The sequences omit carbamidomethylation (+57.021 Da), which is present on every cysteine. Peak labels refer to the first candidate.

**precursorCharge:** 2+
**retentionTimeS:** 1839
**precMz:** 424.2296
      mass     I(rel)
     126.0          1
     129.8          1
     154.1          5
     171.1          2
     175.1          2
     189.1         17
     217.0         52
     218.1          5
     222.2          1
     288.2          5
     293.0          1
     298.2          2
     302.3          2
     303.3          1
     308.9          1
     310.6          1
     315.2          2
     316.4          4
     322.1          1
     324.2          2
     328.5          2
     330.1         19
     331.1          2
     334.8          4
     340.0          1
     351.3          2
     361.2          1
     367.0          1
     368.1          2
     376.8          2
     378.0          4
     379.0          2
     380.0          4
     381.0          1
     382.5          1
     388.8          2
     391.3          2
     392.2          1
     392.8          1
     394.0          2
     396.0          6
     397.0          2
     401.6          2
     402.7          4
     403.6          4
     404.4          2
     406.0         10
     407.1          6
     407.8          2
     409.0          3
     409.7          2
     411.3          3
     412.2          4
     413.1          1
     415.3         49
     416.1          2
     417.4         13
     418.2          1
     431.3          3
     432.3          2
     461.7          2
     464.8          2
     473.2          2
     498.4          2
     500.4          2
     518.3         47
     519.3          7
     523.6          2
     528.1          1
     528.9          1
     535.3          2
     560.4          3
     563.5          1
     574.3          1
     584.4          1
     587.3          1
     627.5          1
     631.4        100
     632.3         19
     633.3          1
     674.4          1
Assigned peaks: y1 at 175.1, y2 at 288.2, y3 at 417.4, y4 at 518.3, y5 at 631.4, y5 2+ at 316.4, b2 at 217.0, b3 at 330.1, b4 at 431.3, b5 at 560.4, a2 at 189.1, precursor-H2O 2+ at 415.3, y4 isotope at 519.3, y5 isotope at 632.3
Proposed peptide: SEITELR [85%]
Molecular formula: C35H62N10O14
Calculated mass: 846.4447 Da
Matched intensity: 70%
Precursor neutral mass: 846.445 Da

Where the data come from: Origin (species): Canis lupus familiaris. Peptides were generated by digestion with trypsin. MS instrument: LTQ Orbitrap Elite | fragmentation: CID. Fragments were measured at unit resolution, so match them within 0.5 m/z.